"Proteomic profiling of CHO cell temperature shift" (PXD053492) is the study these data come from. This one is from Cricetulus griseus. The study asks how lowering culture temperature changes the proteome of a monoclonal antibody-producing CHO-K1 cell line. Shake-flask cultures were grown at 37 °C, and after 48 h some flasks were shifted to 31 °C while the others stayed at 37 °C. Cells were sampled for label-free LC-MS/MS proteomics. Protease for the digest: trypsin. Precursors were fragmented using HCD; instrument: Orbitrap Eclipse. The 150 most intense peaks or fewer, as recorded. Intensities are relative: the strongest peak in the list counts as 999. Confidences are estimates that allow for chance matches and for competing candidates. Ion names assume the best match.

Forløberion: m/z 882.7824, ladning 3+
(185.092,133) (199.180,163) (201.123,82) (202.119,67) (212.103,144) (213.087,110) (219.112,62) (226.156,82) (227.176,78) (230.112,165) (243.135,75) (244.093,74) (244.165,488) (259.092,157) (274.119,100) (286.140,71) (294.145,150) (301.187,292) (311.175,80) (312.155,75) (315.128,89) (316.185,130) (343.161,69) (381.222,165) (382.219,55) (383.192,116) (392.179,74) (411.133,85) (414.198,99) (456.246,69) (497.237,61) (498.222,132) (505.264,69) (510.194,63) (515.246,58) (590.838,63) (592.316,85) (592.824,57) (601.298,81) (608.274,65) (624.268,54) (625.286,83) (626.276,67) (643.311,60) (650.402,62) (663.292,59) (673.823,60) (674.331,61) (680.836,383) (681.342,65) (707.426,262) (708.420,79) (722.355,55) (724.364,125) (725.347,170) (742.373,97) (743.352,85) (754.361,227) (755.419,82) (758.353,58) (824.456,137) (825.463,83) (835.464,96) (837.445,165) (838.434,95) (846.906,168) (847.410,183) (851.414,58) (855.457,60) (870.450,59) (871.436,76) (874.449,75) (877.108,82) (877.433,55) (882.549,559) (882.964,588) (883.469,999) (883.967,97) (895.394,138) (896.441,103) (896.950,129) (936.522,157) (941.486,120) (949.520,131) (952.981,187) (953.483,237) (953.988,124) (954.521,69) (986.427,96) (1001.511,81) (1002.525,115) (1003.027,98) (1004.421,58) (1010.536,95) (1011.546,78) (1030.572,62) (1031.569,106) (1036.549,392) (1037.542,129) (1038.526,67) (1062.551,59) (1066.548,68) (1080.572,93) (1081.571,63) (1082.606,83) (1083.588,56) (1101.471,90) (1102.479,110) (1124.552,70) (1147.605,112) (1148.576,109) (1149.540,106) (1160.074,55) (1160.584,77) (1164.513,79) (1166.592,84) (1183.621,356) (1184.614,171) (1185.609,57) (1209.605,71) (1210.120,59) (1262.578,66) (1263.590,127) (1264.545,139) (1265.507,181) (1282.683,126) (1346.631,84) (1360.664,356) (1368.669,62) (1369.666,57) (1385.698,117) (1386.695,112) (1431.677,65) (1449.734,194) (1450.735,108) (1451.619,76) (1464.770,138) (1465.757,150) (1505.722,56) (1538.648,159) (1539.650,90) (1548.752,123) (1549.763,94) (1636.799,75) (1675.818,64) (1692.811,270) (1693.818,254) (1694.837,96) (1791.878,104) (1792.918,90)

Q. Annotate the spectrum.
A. 244.165 [y2 +PK], 381.222 [y3 +H], 650.402 [y6 +GLV], 707.426 [y7 +G], 835.464 [y8 +Q], 949.520 [y9 +N], 1036.549 [y10 +S], 1183.621 [y11 +F], 592.316 [y11^2], 1282.683 [y12 +V], 1385.698 [y13 +C], 1548.752 [y14 +Y], 1692.811 [y16 +GS], 846.906 [y16^2], 1791.878 [y17 +V], 896.441 [y17^2], 952.981 [y18^2 +L], 1002.525 [y19^2 +V], 1066.548 [y20^2 +Q], 230.112 [b2 +QT], 515.246 [b5 +VAD], 643.311 [b6 +Q], 742.373 [b7 +V], 855.457 [b8 +L], 954.521 [b9 +V], 226.156 [y2-18], 1166.592 [y11-17], 1368.669 [y13-17], 212.103 [b2-18], 213.087 [b2-17], 311.175 [b3-18], 312.155 [b3-17], 383.192 [b4-17], 497.237 [b5-18], 498.222 [b5-17], 625.286 [b6-18], 626.276 [b6-17], 724.364 [b7-18], 725.347 [b7-17], 837.445 [b8-18], 838.434 [b8-17], 936.522 [b9-18], 1080.572 [b11-18], 1346.631 [b13-18], 202.119 [a2], 301.187 [a3], 877.108 [p-17^3], 201.123 [int. TV], 244.093 [int. DQ], 286.140 [int. VAD], 315.128 [int. ADQ], 343.161 [int. DQV], 411.133 [int. GSYC], 414.198 [int. VADQ], 456.246 [int. DQVL], 847.410 [y16^2+i], 896.950 [y17^2+i], 953.483 [y18^2+i], 953.988 [y18^2+2i], 1003.027 [y19^2+i], 1081.571 [b11-18+i], 1369.666 [y13-17+i], 1386.695 [y13+i], 1549.763 [y14+i], 1693.818 [y16+i]

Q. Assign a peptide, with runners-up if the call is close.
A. {"QTVADQVLVGSYCVFSNQGGLVHPK": "99%"}

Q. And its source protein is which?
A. Eukaryotic translation initiation factor 6 (Eif6, G3HAQ2), residues 140 to 164.

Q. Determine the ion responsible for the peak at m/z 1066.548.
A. The signal at m/z 1066.548 is annotated y20^2: the last 20 residues (QVLVGSYCVFSNQGGLVHPK), charge 2+.